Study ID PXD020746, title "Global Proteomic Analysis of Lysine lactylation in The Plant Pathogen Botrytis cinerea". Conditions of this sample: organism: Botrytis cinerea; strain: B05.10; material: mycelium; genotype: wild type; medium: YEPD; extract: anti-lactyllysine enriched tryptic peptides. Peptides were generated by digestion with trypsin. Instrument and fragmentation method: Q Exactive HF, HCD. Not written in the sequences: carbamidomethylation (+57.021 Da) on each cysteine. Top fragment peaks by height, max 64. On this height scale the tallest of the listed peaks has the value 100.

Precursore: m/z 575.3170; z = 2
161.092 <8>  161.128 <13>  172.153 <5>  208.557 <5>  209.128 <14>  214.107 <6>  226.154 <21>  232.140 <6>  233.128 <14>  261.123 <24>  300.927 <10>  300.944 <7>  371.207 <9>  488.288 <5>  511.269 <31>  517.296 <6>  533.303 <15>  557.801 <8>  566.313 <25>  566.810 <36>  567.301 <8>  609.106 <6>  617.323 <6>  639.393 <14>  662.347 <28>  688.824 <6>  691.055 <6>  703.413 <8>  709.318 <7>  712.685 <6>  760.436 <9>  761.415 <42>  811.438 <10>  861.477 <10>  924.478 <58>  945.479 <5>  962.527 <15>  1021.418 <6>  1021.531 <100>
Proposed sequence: KPYVESK(+86.04)GR [fairly high, 90%]
Modified residues: hydroxyisobutyrylation on K7
Calculated monoisotopic mass: 1148.6190 Da
Matched intensity: 64%
Cleavages seen: 6 of 8
Observed mass: 1148.619 Da
Order taken from the database: S6-K7, G8-R9
Peaks accounted for:
161.092 <8> [unknown]  161.128 <13> [unknown]  172.153 <5> [unknown]  208.557 <5> [unknown]  209.128 <14> [b(2)-NH3]  214.107 <6> [unknown]  226.154 <21> [b(2)]  232.140 <6> [y(2)]  233.128 <14> [internal PY-CO]  261.123 <24> [internal PY]  300.927 <10> [unknown]  300.944 <7> [unknown]  371.207 <9> [b(3)-H2O]  488.288 <5> [b(4)]  511.269 <31> [y(8)^2]  517.296 <6> [unknown]  533.303 <15> [y(4)]  557.801 <8> [unknown]  566.313 <25> [precursor-H2O^2]  566.810 <36> [unknown]  567.301 <8> [unknown]  609.106 <6> [unknown]  617.323 <6> [b(5)]  639.393 <14> [unknown]  662.347 <28> [y(5)]  688.824 <6> [unknown]  691.055 <6> [unknown]  703.413 <8> [unknown]  709.318 <7> [unknown]  712.685 <6> [unknown]  760.436 <9> [unknown]  761.415 <42> [y(6)]  811.438 <10> [unknown]  861.477 <10> [unknown]  924.478 <58> [y(7)]  945.479 <5> [unknown]  962.527 <15> [unknown]  1021.418 <6> [unknown]  1021.531 <100> [y(8)]